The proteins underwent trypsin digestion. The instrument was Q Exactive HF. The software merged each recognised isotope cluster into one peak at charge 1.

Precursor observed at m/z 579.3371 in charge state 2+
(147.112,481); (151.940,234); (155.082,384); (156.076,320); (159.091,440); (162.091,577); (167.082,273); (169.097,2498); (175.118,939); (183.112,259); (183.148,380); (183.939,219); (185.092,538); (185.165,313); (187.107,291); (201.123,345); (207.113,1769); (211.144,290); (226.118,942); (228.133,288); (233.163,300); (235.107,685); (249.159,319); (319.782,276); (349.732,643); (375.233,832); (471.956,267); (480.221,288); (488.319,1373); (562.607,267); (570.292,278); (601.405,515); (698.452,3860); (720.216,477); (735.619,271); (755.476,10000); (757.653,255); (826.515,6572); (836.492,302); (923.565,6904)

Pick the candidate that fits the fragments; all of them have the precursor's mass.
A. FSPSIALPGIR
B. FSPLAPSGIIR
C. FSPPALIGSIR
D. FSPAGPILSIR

D
Per candidate, the matched b and y ions number 4 for A, 4 for B, 5 for C and 10 for D.

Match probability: 0.99
Interpreted peaks:
int(GP) 155.082
int(SP-H2O) 167.082
int(PA) 169.097
y1 175.118
int(LS-H2O) 183.112
int(PI-CO) 183.148
int(SP) 185.092
int(LS) 201.123
a2 207.113
int(PI) 211.144
int(PAG) 226.118
b2 235.107
y6++ 349.732
y3 375.233
y4 488.319
y5 601.405
y6 698.452
y7 755.476
y8 826.515
y9 923.565